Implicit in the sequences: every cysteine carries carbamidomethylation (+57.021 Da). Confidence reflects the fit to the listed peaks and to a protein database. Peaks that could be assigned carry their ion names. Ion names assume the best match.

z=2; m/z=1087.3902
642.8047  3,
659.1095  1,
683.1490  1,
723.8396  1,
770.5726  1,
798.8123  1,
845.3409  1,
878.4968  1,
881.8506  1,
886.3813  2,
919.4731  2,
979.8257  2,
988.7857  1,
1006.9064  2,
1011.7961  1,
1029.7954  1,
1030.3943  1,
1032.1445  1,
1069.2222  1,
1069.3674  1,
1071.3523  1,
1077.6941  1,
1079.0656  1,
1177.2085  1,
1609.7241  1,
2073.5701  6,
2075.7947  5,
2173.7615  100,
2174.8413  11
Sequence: unknown
Neutral mass: 2172.766 Da

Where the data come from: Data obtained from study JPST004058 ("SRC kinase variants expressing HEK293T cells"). Source organism: Homo sapiens. Sample conditions: strain: HEK293T; material: cell lysate; extract: TiO2 phosphopeptide enrichment. Cleaved with trypsin.